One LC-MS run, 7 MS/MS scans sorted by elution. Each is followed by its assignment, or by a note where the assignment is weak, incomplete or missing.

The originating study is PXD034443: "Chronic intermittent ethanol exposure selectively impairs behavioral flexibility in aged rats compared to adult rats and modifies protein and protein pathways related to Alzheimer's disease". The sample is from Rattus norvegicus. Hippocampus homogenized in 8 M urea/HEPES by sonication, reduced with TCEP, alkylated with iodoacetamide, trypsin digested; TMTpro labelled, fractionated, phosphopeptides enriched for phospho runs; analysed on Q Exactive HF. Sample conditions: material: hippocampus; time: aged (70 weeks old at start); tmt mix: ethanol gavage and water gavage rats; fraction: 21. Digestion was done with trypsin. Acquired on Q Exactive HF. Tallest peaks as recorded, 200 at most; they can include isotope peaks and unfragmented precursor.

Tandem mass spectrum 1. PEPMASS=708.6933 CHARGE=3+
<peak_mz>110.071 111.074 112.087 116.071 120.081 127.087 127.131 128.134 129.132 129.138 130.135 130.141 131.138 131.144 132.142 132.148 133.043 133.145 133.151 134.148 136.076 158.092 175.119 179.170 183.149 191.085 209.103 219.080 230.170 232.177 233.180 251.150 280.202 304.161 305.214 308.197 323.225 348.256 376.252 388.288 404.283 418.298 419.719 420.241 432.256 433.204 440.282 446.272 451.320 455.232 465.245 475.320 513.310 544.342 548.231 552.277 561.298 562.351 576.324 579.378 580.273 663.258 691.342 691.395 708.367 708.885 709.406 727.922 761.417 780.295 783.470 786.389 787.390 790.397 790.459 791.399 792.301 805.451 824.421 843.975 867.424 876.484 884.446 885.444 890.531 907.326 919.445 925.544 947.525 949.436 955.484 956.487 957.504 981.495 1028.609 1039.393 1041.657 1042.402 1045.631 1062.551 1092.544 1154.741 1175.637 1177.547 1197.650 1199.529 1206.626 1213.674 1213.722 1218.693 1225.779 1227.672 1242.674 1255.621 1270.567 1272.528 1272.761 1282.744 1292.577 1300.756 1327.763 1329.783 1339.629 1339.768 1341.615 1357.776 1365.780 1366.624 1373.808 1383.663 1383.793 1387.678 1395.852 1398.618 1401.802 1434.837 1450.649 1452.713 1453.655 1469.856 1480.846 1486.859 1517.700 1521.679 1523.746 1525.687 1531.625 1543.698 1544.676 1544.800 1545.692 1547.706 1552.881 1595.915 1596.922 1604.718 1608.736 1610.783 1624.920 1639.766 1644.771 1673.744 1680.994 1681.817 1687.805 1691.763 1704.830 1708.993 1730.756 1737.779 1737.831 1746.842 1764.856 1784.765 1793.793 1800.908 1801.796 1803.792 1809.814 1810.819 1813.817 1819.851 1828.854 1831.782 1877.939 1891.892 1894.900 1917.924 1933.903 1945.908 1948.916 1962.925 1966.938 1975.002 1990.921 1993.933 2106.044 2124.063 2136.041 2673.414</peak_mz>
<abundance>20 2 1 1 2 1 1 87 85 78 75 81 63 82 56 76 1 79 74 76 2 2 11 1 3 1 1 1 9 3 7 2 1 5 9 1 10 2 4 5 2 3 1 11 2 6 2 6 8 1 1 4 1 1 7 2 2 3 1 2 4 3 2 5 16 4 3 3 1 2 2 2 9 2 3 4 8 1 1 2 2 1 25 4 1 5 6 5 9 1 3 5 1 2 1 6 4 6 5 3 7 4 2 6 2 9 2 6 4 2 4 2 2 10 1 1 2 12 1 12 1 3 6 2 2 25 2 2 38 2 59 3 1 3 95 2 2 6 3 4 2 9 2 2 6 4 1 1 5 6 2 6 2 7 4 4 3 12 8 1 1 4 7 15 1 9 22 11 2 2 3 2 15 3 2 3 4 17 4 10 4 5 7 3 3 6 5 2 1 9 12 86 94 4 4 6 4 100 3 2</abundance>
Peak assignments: nothing assigned
Rank 1: none found

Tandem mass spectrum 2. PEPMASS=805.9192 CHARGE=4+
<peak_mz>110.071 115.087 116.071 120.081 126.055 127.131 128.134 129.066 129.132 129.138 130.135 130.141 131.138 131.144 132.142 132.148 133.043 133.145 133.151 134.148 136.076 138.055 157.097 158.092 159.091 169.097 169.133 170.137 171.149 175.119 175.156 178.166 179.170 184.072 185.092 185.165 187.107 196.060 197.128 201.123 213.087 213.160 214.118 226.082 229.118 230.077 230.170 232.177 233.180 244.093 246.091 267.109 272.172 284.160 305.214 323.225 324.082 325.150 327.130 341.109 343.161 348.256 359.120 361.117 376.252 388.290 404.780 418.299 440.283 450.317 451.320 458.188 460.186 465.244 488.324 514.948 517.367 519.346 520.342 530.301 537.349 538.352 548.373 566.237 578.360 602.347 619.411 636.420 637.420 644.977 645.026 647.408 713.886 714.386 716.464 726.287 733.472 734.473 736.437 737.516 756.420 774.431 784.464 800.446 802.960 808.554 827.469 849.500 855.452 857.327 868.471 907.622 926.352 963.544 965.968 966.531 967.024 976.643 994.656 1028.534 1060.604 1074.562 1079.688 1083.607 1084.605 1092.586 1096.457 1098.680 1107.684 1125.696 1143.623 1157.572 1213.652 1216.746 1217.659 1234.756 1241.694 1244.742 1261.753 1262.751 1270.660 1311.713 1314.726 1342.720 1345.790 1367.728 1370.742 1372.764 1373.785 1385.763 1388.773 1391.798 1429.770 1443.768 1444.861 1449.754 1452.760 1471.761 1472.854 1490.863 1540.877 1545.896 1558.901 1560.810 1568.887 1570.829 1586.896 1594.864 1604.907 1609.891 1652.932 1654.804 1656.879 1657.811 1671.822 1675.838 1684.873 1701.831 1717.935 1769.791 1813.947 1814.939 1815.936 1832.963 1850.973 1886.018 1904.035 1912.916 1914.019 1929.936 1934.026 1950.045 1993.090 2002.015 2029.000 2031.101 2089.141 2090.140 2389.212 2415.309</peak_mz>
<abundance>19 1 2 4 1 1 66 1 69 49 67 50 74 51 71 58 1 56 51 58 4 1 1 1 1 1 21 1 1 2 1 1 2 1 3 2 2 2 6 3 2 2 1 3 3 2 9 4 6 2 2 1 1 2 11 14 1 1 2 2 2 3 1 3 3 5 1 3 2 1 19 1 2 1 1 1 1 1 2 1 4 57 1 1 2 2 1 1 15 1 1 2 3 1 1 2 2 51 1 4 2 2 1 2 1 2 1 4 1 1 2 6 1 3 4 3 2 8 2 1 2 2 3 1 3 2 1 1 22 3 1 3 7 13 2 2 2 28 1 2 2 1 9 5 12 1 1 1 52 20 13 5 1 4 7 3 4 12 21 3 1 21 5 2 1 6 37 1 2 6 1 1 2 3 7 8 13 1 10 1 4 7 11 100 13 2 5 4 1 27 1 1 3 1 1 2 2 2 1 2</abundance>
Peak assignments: nothing assigned
Rank 1: unidentified

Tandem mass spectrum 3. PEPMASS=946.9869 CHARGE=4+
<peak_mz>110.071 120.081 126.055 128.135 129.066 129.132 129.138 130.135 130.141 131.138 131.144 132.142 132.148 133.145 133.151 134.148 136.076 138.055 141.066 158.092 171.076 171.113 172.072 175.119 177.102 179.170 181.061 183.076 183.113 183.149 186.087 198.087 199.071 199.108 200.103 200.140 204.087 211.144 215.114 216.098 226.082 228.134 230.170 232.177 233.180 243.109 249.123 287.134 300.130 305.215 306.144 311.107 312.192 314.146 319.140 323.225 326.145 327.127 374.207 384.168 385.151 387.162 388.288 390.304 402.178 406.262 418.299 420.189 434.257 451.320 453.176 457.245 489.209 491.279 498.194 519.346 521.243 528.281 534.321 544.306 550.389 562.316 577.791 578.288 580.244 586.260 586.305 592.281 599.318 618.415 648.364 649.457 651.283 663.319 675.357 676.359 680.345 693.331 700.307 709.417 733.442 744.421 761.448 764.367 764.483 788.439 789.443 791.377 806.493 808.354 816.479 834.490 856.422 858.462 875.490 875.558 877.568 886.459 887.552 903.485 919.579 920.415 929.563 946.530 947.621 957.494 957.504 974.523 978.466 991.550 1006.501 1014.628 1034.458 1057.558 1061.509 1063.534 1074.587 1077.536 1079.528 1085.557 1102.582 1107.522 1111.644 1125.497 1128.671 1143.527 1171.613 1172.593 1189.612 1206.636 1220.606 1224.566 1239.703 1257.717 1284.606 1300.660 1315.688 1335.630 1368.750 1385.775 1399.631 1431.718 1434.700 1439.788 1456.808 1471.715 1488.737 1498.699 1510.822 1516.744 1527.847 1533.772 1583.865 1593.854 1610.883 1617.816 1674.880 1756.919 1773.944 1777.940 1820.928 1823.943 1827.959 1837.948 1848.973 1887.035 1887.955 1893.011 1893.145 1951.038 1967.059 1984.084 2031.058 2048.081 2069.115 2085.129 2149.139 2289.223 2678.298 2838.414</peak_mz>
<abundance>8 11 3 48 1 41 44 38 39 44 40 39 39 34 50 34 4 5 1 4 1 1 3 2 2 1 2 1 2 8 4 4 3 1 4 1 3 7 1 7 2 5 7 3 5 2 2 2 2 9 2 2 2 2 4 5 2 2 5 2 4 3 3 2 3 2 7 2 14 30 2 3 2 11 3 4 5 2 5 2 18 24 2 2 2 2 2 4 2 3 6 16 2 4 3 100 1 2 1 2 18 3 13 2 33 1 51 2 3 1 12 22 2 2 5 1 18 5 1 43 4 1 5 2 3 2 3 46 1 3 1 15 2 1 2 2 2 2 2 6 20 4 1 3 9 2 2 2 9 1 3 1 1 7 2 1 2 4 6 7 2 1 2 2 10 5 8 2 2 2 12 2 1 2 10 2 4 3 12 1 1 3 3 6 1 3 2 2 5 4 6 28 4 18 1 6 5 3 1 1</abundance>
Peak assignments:
451.320  y1
550.389  y2
649.457  y3
764.483  y4
877.568  y5
1014.628  y6
1128.671  y7
1257.717  y8
1385.775  y9
1456.808  y10
1527.847  y11
1674.880  y12
1837.948  y13
1951.038  y14
2048.081  y15
2149.139  y16
434.257  b1
491.279  b2
562.316  b3
676.359  b4
789.443  b5
903.485  b6
974.523  b7
1102.582  b8
1189.612  b9
1431.718  b11
1488.737  b12
1111.644  y7-NH3
1239.703  y8-H2O
1368.750  y9-NH3
1439.788  y10-NH3
1510.822  y11-NH3
1610.883  y12-CH4SO
1773.944  y13-CH4SO
1820.928  y13-NH3
1887.035  y14-CH4SO
1984.084  y15-CH4SO
2031.058  y15-NH3
2085.129  y16-CH4SO
2289.223  y18-CH4SO
544.306  b3-H2O
886.459  b6-NH3
957.504  b7-NH3
1085.557  b8-NH3
1171.613  b9-H2O
1172.593  b9-NH3
1471.715  b12-NH3
406.262  a1
534.321  a3
648.364  a4
761.448  a5
875.490  a6
946.530  a7
1074.587  a8
129.066  internal GA
158.092  internal AN-CO
171.113  internal TP-CO
172.072  internal NG
183.149  internal PL-CO
186.087  internal AN
198.087  internal QS-H2O
199.108  internal TP
200.103  internal AQ
200.140  internal NI-CO
211.144  internal PL
215.114  internal QN-CO
216.098  internal QS
228.134  internal NI
243.109  internal QN
249.123  internal FT
287.134  internal AQS
300.130  internal QNG
306.144  internal GFT
311.107  internal YM(+15.99)
312.192  internal TPL
314.146  internal NAQ
319.140  internal NGF
374.207  internal PLY
387.162  internal SQNG
420.189  internal NGFT
521.243  internal PLYM(+15.99)
592.281  internal PLYM(+15.99)A
663.319  internal PLYM(+15.99)AA
110.071  H immonium
120.081  F immonium
136.076  Y immonium
305.215  intact tag
128.135  reporter
129.132  reporter
129.138  reporter
130.135  reporter
130.141  reporter
131.138  reporter
131.144  reporter
132.142  reporter
132.148  reporter
133.145  reporter
133.151  reporter
134.148  reporter
Rank 1: (+304.21)-EGANINAQSQNGFTPLYM(+15.99)AAQENHIDVVK(+304.21) picked at isotope +1 (very strong)

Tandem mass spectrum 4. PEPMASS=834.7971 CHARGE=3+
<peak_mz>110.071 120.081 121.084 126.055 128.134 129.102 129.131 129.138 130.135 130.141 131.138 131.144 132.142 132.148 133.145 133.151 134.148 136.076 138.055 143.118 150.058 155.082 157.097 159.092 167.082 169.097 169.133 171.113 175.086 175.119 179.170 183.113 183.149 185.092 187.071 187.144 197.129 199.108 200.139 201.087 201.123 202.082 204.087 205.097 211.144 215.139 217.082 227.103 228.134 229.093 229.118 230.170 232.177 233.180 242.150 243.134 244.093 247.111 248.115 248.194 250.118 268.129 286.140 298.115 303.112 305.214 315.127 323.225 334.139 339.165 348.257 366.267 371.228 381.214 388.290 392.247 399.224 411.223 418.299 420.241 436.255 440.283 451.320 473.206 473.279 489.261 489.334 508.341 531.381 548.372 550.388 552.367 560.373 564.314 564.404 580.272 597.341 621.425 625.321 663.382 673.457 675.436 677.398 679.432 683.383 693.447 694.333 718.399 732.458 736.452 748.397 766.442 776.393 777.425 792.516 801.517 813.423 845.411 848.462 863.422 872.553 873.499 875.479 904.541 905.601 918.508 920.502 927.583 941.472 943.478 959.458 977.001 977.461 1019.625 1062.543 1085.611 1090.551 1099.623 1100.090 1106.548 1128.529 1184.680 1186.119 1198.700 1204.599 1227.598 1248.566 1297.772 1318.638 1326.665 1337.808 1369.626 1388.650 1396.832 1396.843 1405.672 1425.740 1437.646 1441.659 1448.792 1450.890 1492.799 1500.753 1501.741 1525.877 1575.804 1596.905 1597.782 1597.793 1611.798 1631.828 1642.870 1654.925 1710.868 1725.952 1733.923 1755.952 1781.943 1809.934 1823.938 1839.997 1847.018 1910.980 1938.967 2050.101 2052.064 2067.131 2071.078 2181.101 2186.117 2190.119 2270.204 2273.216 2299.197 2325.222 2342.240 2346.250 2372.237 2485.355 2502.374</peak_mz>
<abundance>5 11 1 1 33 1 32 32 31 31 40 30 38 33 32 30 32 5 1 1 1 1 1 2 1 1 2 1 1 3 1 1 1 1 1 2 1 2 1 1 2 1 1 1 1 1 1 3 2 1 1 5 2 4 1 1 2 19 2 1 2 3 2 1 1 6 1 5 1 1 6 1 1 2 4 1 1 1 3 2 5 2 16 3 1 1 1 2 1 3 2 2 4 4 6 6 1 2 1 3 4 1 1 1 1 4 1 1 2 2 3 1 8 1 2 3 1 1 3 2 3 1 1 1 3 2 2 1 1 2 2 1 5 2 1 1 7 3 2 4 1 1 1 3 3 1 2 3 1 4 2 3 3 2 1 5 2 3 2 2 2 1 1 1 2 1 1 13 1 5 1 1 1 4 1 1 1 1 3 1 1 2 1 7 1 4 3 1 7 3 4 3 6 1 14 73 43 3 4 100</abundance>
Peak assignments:
451.320  y1
564.404  y2
693.447  y3
792.516  y4
905.601  y5
1099.623  y7
1198.700  y8
1297.772  y9
1396.832  y10
1525.877  y11
1654.925  y12
1725.952  y13
1839.997  y14
920.502  y14 2+
2067.131  y16
436.255  b1
564.314  b2
663.382  b3
777.425  b4
848.462  b5
1106.548  b7
1597.782  b12
1710.868  b13
1809.934  b14
1938.967  b15
2052.064  b16
675.436  y3-H2O
2050.101  y16-NH3
1781.943  a14
1910.980  a15
2502.374  prec
305.214  intact tag
128.134  reporter
129.131  reporter
129.138  reporter
130.135  reporter
130.141  reporter
131.138  reporter
131.144  reporter
132.142  reporter
132.148  reporter
133.145  reporter
133.151  reporter
134.148  reporter
Rank 1: (+304.21)-MQVNAEEVVVGDLVEIK(+304.21) with a sodium ion in place of a proton (+21.982 Da); the site is not settled (strong)

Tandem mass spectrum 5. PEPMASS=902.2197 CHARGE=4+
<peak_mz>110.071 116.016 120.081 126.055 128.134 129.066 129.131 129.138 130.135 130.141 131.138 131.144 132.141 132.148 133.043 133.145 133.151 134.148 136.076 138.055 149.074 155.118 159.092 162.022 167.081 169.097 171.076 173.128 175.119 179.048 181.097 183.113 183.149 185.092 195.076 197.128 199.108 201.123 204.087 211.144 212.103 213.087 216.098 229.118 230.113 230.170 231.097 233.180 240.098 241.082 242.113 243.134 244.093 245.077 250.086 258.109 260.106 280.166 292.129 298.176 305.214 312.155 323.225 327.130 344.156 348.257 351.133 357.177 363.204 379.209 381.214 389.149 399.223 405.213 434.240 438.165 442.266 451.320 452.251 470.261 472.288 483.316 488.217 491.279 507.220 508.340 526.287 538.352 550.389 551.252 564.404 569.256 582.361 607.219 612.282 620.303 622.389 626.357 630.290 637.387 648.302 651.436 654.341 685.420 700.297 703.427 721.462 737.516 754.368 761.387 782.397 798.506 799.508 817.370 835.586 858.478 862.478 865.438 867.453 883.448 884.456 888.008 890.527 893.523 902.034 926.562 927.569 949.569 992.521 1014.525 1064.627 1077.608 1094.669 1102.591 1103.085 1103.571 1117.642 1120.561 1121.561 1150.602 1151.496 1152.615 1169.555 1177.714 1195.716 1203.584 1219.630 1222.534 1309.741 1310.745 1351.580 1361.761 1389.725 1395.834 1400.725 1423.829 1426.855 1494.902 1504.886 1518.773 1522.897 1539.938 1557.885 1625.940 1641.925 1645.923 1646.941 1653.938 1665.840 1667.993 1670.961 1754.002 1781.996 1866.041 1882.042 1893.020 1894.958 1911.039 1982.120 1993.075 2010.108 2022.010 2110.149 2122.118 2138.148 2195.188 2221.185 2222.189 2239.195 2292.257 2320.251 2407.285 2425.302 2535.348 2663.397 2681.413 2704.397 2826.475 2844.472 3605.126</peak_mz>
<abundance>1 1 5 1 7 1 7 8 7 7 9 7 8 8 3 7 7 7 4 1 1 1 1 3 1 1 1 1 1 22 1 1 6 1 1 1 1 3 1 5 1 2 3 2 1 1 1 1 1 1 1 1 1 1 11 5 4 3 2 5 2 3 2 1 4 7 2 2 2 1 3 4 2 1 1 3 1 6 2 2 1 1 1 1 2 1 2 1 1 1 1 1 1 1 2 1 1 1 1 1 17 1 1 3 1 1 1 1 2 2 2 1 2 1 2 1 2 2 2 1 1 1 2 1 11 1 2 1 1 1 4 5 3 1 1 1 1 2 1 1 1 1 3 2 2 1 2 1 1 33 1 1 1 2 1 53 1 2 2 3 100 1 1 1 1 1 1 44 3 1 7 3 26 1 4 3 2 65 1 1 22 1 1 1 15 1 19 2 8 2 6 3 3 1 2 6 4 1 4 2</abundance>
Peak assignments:
179.048  y1
250.086  y2
351.133  y3
438.165  y4
551.252  y5
648.302  y6
761.387  y7
737.516  b1
483.316  b3 2+
1094.669  b4
1195.716  b5
1310.745  b6
1423.829  b7
1522.897  b8
1653.938  b9
1781.996  b10
1911.039  b11
2010.108  b12
630.290  y6-H2O
1177.714  b5-H2O
1504.886  b8-H2O
1893.020  b11-H2O
1993.075  b12-NH3
2122.118  b13-NH3
1395.834  a7
1494.902  a8
1625.940  a9
1754.002  a10
1982.120  a12
173.128  internal TV-CO
183.113  internal TV-H2O
183.149  internal LP-CO
201.123  internal TV
211.144  internal LP
213.087  internal ET-H2O
216.098  internal SQ
229.118  internal VE
230.113  internal QE-CO
231.097  internal ET
240.098  internal QE-H2O
258.109  internal QE
260.106  internal MQ
280.166  internal PLS-H2O
292.129  internal QY
298.176  internal PLS
344.156  internal SQQ
357.177  internal QEV
389.149  internal MQE
399.223  internal PLST
405.213  internal QYL
470.261  internal PLSTA
488.217  internal VMQE
507.220  internal SQQY
133.043  C(cam) immonium
136.076  Y immonium
305.214  intact tag
128.134  reporter
129.131  reporter
129.138  reporter
130.135  reporter
130.141  reporter
131.138  reporter
131.144  reporter
132.141  reporter
132.148  reporter
133.145  reporter
133.151  reporter
134.148  reporter
Rank 1: (+304.21)-K(+304.21)VEETDIVMQEVETVSQQYLPLSTAC(+57.02) (very strong)

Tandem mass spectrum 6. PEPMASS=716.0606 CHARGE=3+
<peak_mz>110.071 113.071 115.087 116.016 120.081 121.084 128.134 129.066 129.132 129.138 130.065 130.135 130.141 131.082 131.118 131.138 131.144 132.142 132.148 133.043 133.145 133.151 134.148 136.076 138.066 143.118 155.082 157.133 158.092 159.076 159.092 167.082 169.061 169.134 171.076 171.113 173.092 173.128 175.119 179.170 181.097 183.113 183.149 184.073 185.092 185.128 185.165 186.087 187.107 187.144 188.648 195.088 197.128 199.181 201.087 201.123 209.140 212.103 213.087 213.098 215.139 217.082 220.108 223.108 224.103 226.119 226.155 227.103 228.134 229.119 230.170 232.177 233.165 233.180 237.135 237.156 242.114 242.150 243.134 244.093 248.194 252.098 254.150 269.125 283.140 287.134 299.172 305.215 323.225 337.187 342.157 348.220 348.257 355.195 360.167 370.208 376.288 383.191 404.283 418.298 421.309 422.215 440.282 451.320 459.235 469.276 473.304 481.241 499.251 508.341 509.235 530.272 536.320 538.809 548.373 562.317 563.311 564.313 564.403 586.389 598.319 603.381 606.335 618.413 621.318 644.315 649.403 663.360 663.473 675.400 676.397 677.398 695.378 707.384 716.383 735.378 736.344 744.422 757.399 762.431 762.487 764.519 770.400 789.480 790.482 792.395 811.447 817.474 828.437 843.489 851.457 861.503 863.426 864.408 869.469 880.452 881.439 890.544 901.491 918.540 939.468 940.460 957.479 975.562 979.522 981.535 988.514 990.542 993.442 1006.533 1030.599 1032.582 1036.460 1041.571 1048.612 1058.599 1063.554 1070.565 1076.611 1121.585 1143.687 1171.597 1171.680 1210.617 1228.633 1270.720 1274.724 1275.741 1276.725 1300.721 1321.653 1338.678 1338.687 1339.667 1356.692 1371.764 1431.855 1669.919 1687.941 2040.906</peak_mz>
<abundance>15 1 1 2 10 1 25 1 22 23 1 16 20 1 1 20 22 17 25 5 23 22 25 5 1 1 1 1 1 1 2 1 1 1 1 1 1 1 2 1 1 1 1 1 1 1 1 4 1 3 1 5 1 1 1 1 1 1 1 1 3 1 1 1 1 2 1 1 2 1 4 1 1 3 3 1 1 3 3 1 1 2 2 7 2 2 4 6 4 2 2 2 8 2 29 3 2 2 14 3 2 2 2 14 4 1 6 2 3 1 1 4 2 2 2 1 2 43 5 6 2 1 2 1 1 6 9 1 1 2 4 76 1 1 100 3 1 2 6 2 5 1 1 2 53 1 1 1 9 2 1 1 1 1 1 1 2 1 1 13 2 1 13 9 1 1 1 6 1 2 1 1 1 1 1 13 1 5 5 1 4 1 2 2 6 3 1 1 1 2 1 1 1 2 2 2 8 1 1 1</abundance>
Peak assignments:
223.108  y2
360.167  y3
459.235  y4
530.272  y5
644.315  y6
757.399  y7
828.437  y8
957.479  y9
1070.565  y10
1228.633  y12
1356.692  y13
404.283  b1
564.313  b2
677.398  b3
790.482  b4
918.540  b5
975.562  b6
1076.611  b7
1687.941  b13
342.157  y3-H2O
939.468  y9-H2O
940.460  y9-NH3
1210.617  y12-H2O
1338.678  y13-H2O
1339.667  y13-NH3
1058.599  b7-H2O
1171.680  b8-H2O
1300.721  b9-H2O
1371.764  b10-H2O
1669.919  b13-H2O
376.288  a1
536.320  a2
649.403  a3
762.487  a4
890.544  a5
1048.612  a7
131.082  internal GT-CO
143.118  internal AV-CO
157.133  internal AL-CO
158.092  internal QG-CO
159.076  internal GT
171.113  internal AV
173.092  internal EA-CO
185.128  internal AL
186.087  internal QG
187.144  internal TI-CO
195.088  internal HG
197.128  internal TI-H2O
201.087  internal EA
209.140  internal VH-CO
215.139  internal TI
228.134  internal LN
237.135  internal VH
242.150  internal IQ
243.134  internal IE
269.125  internal QGT-H2O
287.134  internal QGT
299.172  internal IQG
370.208  internal ALNA
422.215  internal NAVH
110.071  H immonium
120.081  F immonium
133.043  C(cam) immonium
305.215  intact tag
128.134  reporter
129.132  reporter
129.138  reporter
130.135  reporter
130.141  reporter
131.138  reporter
131.144  reporter
132.142  reporter
132.148  reporter
133.145  reporter
133.151  reporter
134.148  reporter
121.084  F immonium isotope
Rank 1: (+304.21)-VC(+57.02)LIQGTIEALNAVHGF (very strong)

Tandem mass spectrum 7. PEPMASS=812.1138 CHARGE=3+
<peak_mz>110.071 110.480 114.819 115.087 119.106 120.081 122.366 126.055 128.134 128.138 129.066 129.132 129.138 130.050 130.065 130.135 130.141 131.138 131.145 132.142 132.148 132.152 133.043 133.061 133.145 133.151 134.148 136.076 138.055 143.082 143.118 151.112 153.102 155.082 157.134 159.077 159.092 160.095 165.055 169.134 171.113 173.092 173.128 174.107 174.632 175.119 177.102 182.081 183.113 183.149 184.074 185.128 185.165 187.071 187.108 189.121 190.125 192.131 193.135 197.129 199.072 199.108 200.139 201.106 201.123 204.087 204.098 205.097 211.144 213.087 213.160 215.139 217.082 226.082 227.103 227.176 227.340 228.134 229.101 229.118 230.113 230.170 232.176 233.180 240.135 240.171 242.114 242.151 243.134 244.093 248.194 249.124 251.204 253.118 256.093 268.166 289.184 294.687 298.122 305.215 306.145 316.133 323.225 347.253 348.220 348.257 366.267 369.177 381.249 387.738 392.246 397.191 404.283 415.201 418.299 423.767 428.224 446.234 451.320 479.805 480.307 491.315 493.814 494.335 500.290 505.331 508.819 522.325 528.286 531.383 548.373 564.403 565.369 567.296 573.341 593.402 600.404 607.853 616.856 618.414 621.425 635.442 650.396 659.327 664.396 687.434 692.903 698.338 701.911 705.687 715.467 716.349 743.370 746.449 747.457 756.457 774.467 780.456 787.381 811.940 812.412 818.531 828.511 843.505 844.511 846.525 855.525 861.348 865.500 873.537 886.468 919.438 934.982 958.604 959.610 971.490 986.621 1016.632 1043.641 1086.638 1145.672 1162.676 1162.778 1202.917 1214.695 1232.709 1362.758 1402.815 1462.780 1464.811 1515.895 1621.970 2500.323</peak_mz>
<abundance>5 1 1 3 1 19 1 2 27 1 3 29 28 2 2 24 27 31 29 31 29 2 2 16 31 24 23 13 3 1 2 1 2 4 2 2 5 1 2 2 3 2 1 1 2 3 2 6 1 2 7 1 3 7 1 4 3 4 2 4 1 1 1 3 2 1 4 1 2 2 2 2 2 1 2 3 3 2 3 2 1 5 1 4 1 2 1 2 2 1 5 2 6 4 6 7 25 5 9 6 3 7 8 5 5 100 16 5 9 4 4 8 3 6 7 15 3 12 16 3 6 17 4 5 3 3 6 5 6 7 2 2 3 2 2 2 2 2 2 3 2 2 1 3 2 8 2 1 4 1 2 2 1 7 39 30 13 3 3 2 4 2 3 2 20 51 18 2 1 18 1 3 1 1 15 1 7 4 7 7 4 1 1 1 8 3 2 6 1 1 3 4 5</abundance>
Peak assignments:
204.098  y2
919.438  y9
418.299  b1
531.383  b2
618.414  b3
747.457  b4
846.525  b5
959.610  b6
1016.632  b7
1145.672  b8
1232.709  b9
1402.815  b11
1515.895  b12
187.071  y2-NH3
244.093  y3-NH3
600.404  b3-H2O
828.511  b5-H2O
1214.695  b9-H2O
818.531  a5
268.166  internal GIP
298.122  internal PMS-H2O
316.133  internal PMS
381.249  internal LGIP
415.201  internal PMSV
528.286  internal PMSVL
659.327  internal PMSVLM
305.215  intact tag
128.134  reporter
128.138  reporter
129.132  reporter
129.138  reporter
130.135  reporter
130.141  reporter
131.138  reporter
131.145  reporter
132.142  reporter
132.148  reporter
132.152  reporter
133.145  reporter
133.151  reporter
134.148  reporter
Rank 1: (+304.21)-LISEVIGESLGIPMSVLMGAN (very strong)